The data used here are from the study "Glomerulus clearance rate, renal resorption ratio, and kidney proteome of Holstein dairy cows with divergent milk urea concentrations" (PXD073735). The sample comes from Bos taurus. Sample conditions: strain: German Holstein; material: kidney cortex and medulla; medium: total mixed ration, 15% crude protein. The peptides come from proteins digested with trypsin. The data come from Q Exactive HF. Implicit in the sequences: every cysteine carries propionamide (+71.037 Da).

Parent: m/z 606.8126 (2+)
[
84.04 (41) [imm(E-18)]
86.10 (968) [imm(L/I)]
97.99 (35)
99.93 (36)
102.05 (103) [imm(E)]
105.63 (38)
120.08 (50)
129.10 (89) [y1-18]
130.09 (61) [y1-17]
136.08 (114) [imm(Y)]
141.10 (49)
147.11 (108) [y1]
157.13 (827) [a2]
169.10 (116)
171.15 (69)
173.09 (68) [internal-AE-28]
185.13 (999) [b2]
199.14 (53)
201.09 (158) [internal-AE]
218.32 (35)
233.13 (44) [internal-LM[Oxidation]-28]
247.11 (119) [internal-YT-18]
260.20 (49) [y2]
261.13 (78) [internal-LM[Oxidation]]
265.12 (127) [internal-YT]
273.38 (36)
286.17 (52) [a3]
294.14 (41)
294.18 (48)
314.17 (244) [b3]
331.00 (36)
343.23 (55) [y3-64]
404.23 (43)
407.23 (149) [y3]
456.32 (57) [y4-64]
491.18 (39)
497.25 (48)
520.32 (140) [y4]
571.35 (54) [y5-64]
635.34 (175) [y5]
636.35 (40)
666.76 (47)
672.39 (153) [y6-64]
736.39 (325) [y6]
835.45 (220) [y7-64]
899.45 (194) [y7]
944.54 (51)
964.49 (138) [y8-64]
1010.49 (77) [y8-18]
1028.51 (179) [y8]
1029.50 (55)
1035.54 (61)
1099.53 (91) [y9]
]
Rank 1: LAEYTDLM[Oxidation]LK
Confidence: 0.99
PTMs: oxidation on M8 | Chemical formula: C54H89N11O18S | Calculated mass: 1211.6108 Da | Cleavages seen: 9 of 9 | Protein: Calbindin (CALB1, P04467) | Position in protein: 143-152 | Measured neutral mass: 1211.611 Da